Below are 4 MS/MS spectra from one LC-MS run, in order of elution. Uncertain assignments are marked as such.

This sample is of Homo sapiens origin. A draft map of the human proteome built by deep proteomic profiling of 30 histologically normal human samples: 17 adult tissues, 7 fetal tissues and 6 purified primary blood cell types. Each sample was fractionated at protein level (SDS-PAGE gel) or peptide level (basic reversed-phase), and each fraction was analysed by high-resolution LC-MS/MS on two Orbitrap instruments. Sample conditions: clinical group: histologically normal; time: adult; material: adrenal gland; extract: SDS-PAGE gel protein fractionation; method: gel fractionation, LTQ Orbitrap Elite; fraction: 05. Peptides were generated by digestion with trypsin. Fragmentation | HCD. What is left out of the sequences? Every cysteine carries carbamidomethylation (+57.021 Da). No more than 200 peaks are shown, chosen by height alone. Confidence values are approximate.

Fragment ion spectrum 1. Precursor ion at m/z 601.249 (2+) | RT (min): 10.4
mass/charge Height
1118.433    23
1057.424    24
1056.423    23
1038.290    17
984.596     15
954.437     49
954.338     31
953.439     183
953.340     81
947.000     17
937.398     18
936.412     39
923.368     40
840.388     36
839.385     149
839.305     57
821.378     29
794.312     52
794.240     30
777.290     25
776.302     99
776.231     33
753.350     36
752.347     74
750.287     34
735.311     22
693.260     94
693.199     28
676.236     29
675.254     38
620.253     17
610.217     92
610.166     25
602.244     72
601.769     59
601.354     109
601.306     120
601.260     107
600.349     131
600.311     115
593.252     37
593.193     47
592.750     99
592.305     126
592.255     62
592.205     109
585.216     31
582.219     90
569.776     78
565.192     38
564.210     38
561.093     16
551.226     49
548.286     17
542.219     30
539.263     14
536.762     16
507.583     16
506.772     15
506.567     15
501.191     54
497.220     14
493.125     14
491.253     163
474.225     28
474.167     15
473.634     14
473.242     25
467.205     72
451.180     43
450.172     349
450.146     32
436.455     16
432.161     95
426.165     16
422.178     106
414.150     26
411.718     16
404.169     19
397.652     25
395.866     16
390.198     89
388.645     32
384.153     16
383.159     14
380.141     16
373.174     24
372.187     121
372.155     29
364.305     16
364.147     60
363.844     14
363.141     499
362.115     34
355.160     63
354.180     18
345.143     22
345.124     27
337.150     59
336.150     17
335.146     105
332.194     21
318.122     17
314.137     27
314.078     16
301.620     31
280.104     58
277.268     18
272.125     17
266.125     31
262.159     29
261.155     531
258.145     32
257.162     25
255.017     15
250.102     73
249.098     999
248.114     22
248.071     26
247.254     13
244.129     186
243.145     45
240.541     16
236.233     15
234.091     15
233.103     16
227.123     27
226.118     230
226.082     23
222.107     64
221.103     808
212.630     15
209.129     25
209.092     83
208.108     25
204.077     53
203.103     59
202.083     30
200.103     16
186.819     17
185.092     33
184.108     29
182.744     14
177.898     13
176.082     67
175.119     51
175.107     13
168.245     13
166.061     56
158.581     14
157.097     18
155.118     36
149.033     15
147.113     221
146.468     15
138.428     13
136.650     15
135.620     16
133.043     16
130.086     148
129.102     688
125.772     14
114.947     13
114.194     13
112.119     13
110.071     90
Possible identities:
1. [-17.0265]-QHNSCTTENK | 0.99
Monoisotopic mass: 1200.4830 Da | Share of listed intensity explained: 51% | Bond coverage: 6 of 9 | Protein: Integrin alpha-1 (ITGA1, P56199)
Ion assignments: y1 at 147.113, y2 at 261.155, y3 at 390.198, b2 at 249.098, b3 at 363.141, b4 at 450.172, y1-H2O at 129.102, y1-NH3 at 130.086, y2-H2O at 243.145, y2-NH3 at 244.129, y3-H2O at 372.187, y3-NH3 at 373.174, b4-H2O at 432.161, b7-H2O^2 at 397.652, a2 at 221.103, a3 at 335.146, a4 at 422.178, internal-TT-CO at 175.107, internal-TT-H2O at 185.092, internal-NS at 202.083, internal-TT at 203.103, internal-SC at 248.071, internal-TEN at 345.143, internal-NSC at 362.115, H immonium at 110.071, C(cam) immonium at 133.043, a2 13C at 222.107, b2 13C at 250.102, y2 13C at 262.159, a3 13C at 336.150, b3 13C at 364.147

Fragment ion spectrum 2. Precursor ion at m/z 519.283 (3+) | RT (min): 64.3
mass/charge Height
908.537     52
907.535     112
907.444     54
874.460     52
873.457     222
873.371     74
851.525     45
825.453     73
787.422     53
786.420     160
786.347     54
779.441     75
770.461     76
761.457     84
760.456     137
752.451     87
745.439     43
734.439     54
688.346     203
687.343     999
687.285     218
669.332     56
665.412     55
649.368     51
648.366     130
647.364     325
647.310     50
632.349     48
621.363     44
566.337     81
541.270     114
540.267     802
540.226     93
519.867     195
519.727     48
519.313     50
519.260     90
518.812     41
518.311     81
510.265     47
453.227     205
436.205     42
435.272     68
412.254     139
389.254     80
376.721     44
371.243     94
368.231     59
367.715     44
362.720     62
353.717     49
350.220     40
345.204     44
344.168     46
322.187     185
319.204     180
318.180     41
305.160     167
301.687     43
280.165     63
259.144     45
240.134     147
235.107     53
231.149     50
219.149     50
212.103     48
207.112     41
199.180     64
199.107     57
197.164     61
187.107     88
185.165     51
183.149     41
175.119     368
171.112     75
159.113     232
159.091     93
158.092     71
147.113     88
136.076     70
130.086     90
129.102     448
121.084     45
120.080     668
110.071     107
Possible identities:
1. EKKPTVSVFSMFR | 0.90
Monoisotopic mass: 1554.8228 Da | Share of listed intensity explained: 20% | Bond coverage: 4 of 12 | Protein: ATP-dependent translocase ABCB1 (ABCB1, P08183)
Ion assignments: y1 at 175.119, y2 at 322.187, y3 at 453.227, y5^2 at 344.168, y1-NH3 at 158.092, y2-NH3 at 305.160, y3-NH3 at 436.205, b2-H2O at 240.134, b3-H2O at 368.231, b7-H2O^2 at 376.721, F immonium at 120.080, F immonium 13C at 121.084

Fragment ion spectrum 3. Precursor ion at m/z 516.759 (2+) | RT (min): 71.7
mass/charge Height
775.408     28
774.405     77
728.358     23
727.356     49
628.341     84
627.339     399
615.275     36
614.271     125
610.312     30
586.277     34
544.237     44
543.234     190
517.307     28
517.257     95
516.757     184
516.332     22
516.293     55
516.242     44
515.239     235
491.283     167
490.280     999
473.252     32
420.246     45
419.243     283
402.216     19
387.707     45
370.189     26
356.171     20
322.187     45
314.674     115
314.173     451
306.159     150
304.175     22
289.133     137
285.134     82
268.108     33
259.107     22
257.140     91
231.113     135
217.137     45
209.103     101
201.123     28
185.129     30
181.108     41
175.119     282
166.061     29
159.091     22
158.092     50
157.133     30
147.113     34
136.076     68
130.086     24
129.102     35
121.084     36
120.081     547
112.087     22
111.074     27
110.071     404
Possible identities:
1. [-17.0265]-QFFHAIMR | 0.99
Monoisotopic mass: 1031.5011 Da | Share of listed intensity explained: 93% | Bond coverage: 6 of 7 | Protein: ATP-dependent translocase ABCB1 (ABCB1, P08183)
Ion assignments: y1 at 175.119, y2 at 306.159, y3 at 419.243, y4 at 490.280, y5 at 627.339, y5^2 at 314.173, y6 at 774.405, y6^2 at 387.707, b2 at 259.107, b4 at 543.234, b5 at 614.271, b6 at 727.356, y1-NH3 at 158.092, y2-NH3 at 289.133, y3-NH3 at 402.216, y4-NH3 at 473.252, y5-NH3 at 610.312, a2 at 231.113, a4 at 515.239, a5 at 586.277, prec^2 at 516.757, internal-AI-CO at 157.133, internal-HA-CO at 181.108, internal-AI at 185.129, internal-HA at 209.103, internal-FH-CO at 257.140, internal-FH at 285.134, internal-HAI at 322.187, internal-FHA at 356.171, H immonium at 110.071, R-NH3 immonium at 112.087, F immonium at 120.081, H immonium 13C at 111.074, F immonium 13C at 121.084, y5^2 13C at 314.674, y3 13C at 420.246, y4 13C at 491.283, a4 13C at 516.242, prec^2 13C at 517.257, b4 13C at 544.237, b5 13C at 615.275, y5 13C at 628.341, b6 13C at 728.358, y6 13C at 775.408

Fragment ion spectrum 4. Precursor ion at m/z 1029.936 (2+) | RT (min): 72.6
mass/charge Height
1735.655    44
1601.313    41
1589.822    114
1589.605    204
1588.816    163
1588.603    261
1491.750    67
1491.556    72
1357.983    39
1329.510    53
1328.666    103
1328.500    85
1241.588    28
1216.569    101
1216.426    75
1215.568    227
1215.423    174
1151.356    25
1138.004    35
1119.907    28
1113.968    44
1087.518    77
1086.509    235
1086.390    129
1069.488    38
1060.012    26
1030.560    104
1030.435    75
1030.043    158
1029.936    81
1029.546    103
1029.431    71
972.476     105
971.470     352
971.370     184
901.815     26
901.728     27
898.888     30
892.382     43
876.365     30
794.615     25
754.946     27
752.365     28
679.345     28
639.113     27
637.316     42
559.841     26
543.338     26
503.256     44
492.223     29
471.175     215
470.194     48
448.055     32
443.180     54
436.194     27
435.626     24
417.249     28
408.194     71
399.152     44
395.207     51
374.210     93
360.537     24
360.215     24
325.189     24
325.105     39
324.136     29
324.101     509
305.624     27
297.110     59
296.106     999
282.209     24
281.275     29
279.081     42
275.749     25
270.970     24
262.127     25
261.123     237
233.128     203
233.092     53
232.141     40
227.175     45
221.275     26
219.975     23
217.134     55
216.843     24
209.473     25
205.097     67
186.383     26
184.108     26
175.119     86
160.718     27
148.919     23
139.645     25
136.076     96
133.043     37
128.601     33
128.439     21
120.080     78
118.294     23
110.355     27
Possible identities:
1. CYFPYLEN[+0.9840]GYNQNYGR | 0.65
2. CYFPYLENGYN[+0.9840]QNYGR | 0.20
The doubt is over which residue is modified.
Ion assignments (first sequence): y1 at 175.119, y2 at 232.141, y3 at 395.207, y5 at 637.316, b2 at 324.101, b3 at 471.175, y4-NH3 at 492.223, a1 at 133.043, a2 at 296.106, a3 at 443.180, prec^2 at 1029.936, internal-PYL at 374.210, internal-YFP at 408.194, internal-PYLE at 503.256, F immonium at 120.080, Y immonium at 136.076, a2 13C at 297.110, b2 13C at 325.105, prec^2 13C at 1030.435